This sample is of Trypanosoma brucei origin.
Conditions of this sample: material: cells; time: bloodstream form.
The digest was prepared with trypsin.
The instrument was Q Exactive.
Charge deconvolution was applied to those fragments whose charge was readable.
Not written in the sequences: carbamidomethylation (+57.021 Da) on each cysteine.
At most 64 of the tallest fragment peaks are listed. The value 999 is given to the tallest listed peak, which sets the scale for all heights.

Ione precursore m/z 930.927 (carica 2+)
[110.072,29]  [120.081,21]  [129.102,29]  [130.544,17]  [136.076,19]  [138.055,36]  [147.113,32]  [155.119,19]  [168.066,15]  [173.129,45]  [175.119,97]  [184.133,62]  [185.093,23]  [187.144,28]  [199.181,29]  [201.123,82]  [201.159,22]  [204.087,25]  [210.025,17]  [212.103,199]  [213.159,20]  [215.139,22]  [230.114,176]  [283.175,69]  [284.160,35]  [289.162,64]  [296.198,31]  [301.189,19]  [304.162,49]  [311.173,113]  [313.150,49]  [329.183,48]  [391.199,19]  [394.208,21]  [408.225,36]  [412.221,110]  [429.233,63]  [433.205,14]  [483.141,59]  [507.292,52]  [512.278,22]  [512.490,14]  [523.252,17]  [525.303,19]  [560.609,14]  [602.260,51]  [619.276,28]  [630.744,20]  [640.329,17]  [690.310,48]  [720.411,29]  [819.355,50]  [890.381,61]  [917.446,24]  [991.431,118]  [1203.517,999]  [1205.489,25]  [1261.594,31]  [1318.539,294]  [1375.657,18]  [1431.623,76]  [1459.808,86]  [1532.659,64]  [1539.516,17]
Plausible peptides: {"GATVTLDPDTAEAGEEER": "99%"}
Elemental formula: C75H121N21O34
Calculated mass: 1859.8385 Da
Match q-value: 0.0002
Protein: Vacuolar protein sorting-associated protein 35 (Tb10.70.5460, Q38C17)
Position in protein: 625-642
Fragment annotation:
ion	m/z
y11	1203.517
y12	1318.539
b3-H2O	212.103
b3	230.114
y9	991.431
b4-H2O	311.173
b5-H2O	412.221
y1	175.119
TV internal	201.123
y13	1431.623
y14	1532.659
VTLD internal	429.233
y8	890.381
y11(2+)	602.260
y7	819.355
y2	304.162
b4	329.183
y6	690.310
TV-CO internal	173.129
y5	619.276
TL-CO internal	187.144
TL internal	215.139
a4	301.189
b6-H2O	525.303
b7-H2O	640.329
y3	433.205